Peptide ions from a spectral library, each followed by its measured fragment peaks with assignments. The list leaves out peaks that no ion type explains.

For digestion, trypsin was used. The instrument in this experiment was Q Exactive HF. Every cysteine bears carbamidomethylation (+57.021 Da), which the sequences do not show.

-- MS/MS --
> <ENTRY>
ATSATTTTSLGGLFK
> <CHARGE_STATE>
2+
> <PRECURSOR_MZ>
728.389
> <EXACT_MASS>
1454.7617
# m/z	height [%]	ion
120.081	12.6	F immonium
129.102	100.0	y1-H2O+
145.097	6.0	a2+
147.112	8.1	y1+
155.081	7.6	b2-H2O+
173.092	10.2	b2+
242.114	25.1	b3-H2O+
260.123	7.0	b3+
294.180	6.2	y2+
313.150	10.6	b4-H2O+
414.197	4.4	b5-H2O+
521.306	9.7	y5+
634.390	6.8	y6+
719.879	4.7	p-NH3++
721.422	11.7	y7+
822.473	22.6	y8+
923.517	28.1	y9+
1024.566	31.8	y10+
1125.614	30.4	y11+
1196.646	8.5	y12+
1283.682	11.3	y13+
Confidence: 0.99